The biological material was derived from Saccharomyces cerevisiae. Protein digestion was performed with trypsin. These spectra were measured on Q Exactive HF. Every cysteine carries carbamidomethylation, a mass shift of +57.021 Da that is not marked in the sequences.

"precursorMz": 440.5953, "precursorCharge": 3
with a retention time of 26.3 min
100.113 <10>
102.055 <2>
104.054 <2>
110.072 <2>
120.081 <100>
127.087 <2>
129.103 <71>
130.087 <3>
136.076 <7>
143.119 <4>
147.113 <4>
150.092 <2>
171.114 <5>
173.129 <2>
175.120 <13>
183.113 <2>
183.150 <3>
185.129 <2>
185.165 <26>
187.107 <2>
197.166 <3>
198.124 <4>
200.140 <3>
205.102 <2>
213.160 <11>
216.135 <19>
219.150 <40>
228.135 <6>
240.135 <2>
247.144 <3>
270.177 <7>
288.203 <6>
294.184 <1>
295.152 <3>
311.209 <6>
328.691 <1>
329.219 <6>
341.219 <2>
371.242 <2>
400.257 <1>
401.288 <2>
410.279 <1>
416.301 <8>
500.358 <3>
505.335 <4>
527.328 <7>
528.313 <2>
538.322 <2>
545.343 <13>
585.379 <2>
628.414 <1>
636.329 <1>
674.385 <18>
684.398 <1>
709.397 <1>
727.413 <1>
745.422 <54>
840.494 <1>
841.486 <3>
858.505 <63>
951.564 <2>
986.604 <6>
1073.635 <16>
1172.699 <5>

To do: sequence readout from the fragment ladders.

The 3+ precursor at m/z 440.5953 corresponds to a neutral mass of 1318.764 Da.

Starting from water plus a proton (19.018), the y series reads from the C-terminus:
y1 175.120: +156.102 = R
y2 288.203: +113.083 = L/I
y3 416.301: +128.098 = K
y4 545.343: +129.042 = E
y5 674.385: +129.042 = E
y6 745.422: +71.037 = A
y7 858.505: +113.083 = L/I
y8 986.604: +128.099 = K
y9 1073.635: +87.031 = S
y10 1172.699: +99.064 = V
The last y ion falls 147.07 short of MH+, which corresponds to F

The sequence assigned to this spectrum is FVSKLAEEKIR, and its computed mass is 1318.761 Da. These steps cannot tell L from I.

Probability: 99%
Matched peaks:
m/z 102.055: imm(E)
m/z 120.081: imm(F)
m/z 175.120: y(1)
m/z 185.129: internal-LA
m/z 187.107: internal-VS
m/z 198.124: internal-SK-H2O
m/z 200.140: y(3)-NH3^2
m/z 216.135: internal-SK
m/z 219.150: a(2)
m/z 247.144: b(2)
m/z 288.203: y(2)
m/z 311.209: internal-SKL-H2O
m/z 328.691: y(5)-H2O^2
m/z 329.219: internal-SKL
m/z 400.257: internal-SKLA
m/z 416.301: y(3)
m/z 527.328: y(4)-H2O
m/z 528.313: y(4)-NH3
m/z 545.343: y(4)
m/z 674.385: y(5)
m/z 727.413: y(6)-H2O
m/z 745.422: y(6)
m/z 840.494: y(7)-H2O
m/z 841.486: y(7)-NH3
m/z 858.505: y(7)
m/z 986.604: y(8)
m/z 1073.635: y(9)
m/z 1172.699: y(10)